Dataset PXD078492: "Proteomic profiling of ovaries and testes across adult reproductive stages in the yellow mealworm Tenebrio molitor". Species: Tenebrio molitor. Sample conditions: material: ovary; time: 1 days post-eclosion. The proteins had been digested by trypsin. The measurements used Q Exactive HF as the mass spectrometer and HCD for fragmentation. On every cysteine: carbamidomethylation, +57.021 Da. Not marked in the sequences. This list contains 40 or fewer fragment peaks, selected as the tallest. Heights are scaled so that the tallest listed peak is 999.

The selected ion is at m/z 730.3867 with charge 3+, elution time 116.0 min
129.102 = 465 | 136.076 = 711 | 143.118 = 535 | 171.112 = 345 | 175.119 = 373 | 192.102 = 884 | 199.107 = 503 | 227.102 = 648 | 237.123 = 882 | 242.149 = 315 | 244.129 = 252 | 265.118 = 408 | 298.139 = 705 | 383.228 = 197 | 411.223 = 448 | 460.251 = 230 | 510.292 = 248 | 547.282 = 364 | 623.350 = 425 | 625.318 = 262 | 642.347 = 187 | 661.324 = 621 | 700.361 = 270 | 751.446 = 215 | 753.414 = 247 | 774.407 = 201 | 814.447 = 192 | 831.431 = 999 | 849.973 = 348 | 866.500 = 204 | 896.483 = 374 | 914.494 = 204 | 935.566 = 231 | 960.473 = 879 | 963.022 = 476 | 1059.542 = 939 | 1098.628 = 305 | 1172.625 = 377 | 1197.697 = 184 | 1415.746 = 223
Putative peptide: YTPEALVDKIVEGLNSGLDR, 0.99
Chemical formula: C96H157N25O33; Monoisotopic mass: 2188.1376 Da; Mass error: +0.3 ppm; Matched intensity: 74%; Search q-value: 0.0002; Protein match: Apolipophorin (GEV33_014302, A0A8J6LD42); Measured neutral mass: 2188.138 Da; Residues the ladder does not order: Y1-T2, L6-V7, D8-K9, G17-D19
What each peak is: 136.076 -> imm. Y, 143.118 -> int GL-CO, 171.112 -> int GL, 175.119 -> y1, 199.107 -> int TP, 227.102 -> int PE, 237.123 -> a2, 244.129 -> int DK, 265.118 -> b2, 298.139 -> int PEA, 411.223 -> int PEAL, 460.251 -> y4, 510.292 -> int PEALV, 547.282 -> y5, 625.318 -> int PEALVD, 642.347 -> y12-NH3++, 661.324 -> y6, 774.407 -> b7, 814.447 -> y15++, 831.431 -> y8, 849.973 -> y16++, 914.494 -> y17++, 960.473 -> y9, 963.022 -> y18++, 1059.542 -> y10, 1172.625 -> y11, 1415.746 -> b13